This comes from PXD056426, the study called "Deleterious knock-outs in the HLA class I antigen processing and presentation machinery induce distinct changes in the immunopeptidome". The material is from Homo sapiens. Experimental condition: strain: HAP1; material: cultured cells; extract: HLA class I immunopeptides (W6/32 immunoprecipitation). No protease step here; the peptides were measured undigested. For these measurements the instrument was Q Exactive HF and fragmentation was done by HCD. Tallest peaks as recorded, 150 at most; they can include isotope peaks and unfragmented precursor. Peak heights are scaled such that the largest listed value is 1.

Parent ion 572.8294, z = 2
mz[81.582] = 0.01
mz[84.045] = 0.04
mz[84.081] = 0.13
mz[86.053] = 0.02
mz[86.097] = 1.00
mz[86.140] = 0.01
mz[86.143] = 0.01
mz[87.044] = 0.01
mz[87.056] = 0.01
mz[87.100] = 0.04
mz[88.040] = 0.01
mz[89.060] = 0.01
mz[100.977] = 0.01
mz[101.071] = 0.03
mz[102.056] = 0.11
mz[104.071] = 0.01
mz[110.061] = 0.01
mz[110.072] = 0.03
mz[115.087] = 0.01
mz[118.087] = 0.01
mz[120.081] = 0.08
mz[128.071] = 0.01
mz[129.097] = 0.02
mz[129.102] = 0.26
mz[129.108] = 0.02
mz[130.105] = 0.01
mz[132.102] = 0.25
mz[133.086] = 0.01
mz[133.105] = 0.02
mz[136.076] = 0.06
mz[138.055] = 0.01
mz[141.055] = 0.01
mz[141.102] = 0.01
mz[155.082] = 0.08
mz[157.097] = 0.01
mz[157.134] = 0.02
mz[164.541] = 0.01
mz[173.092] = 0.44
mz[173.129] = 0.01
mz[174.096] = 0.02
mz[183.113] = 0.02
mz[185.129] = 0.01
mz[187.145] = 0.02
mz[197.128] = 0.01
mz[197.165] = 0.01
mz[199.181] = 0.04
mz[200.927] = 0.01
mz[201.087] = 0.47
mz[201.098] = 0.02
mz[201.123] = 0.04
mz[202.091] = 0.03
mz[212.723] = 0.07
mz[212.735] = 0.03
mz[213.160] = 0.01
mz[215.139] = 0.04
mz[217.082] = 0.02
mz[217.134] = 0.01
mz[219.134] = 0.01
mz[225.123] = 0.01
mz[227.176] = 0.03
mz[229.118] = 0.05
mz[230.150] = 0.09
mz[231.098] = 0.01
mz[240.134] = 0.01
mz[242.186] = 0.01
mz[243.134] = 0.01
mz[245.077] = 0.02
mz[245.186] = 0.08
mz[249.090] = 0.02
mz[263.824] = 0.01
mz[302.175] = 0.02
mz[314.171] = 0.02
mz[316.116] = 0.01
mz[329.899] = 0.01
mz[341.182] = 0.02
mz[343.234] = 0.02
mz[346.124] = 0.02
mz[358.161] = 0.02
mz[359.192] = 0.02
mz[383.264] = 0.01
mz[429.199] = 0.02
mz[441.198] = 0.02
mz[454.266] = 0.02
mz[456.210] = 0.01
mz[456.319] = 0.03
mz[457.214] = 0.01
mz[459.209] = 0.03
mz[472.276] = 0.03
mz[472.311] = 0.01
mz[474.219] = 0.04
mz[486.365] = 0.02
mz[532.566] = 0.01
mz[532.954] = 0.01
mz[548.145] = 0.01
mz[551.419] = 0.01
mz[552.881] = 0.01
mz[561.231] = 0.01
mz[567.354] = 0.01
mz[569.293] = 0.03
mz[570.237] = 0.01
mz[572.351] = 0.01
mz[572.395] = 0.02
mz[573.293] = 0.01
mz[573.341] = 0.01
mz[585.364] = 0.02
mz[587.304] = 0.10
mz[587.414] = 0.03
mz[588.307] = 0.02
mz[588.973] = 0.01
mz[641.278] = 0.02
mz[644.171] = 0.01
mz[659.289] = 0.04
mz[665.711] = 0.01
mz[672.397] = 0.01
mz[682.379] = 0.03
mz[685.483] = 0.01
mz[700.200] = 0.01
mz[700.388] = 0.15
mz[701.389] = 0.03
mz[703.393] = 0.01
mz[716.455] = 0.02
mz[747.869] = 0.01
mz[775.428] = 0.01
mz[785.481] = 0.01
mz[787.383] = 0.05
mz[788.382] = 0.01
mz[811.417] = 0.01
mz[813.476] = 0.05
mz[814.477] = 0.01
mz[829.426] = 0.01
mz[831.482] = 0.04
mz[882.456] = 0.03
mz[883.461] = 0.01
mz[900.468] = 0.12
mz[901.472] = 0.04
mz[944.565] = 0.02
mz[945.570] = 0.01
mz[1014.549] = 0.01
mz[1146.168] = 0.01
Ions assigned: 132.102 y1, 245.186 y2, 486.365 y4, 587.414 y5, 716.455 y6, 831.482 y7, 944.565 y8, 201.087 b2, 314.171 b3, 429.199 b4, 659.289 b6, 787.383 b7, 900.468 b8, 227.176 y2-18, 813.476 y7-18, 641.278 b6-18, 882.456 b8-18, 173.092 a2, 201.123 int(LD-28), 215.139 int(EL-28), 217.082 int(DE-28), 225.123 int(EL-18), 229.118 int(LD), 230.150 int(TK), 231.098 int(ET), 242.186 int(KI), 243.134 int(EL), 245.077 int(DE), 341.182 int(ETK-18), 343.234 int(TKI), 346.124 int(DET), 358.161 int(ELD), 359.192 int(ETK), 456.319 int(TKII), 459.209 int(LDET), 472.276 int(ETKI), 474.219 int(DETK), 84.045 immonium E-18, 84.081 immonium K-17, 86.097 immonium L/I, 88.040 immonium D, 102.056 immonium E, 133.105 y1 13C, 174.096 a2 13C, 202.091 b2 13C, 788.382 b7 13C, 814.477 y7-18 13C, 883.461 b8-18 13C, 901.472 b8 13C, 945.570 y8 13C
Match: AELDETKIIL
Probability correct: 0.99
Chemical formula: C51H89N11O18
Bond coverage: 8 of 9
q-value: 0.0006
Protein: Synaptobrevin homolog YKT6 (YKT6, O15498)
Protein positions: 144-153
Taxon: Homo sapiens
Residues whose order the peaks leave open: A1-E2